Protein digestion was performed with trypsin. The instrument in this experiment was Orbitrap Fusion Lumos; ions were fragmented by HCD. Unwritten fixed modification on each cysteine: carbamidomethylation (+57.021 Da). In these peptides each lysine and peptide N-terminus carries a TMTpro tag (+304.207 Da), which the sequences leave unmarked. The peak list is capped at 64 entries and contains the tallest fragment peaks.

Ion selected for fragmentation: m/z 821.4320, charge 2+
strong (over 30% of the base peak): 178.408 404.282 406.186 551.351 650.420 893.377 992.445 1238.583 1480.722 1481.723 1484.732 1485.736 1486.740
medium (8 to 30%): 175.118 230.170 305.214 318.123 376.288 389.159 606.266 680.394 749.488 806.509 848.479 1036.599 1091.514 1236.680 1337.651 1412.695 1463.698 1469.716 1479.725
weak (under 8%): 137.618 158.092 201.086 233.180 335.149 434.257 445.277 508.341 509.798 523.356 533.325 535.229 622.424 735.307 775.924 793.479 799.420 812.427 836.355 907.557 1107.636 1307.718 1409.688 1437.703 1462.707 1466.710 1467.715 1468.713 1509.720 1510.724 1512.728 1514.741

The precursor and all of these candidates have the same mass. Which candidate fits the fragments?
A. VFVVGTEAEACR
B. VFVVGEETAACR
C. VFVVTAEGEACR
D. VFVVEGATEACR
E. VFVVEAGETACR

Answer: A
Matched b and y ions per candidate: 21 for A, 15 for B, 15 for C, 15 for D and 13 for E.

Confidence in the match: 99%
Fragment assignments: 158.092 [y1-NH3], 175.118 [y1], 201.086 [int EA], 305.214 [tag ion], 318.123 [y2-NH3], 335.149 [y2], 376.288 [a1], 389.159 [y3-NH3], 404.282 [b1], 406.186 [y3], 523.356 [a2], 535.229 [y4], 551.351 [b2], 606.266 [y5], 622.424 [a3], 650.420 [b3], 735.307 [y6], 749.488 [b4], 806.509 [b5], 812.427 [prec-H2O^2], 836.355 [y7], 893.377 [y8], 907.557 [b6], 992.445 [y9], 1036.599 [b7], 1091.514 [y10], 1107.636 [b8], 1236.680 [b9], 1238.583 [y11], 1307.718 [b10]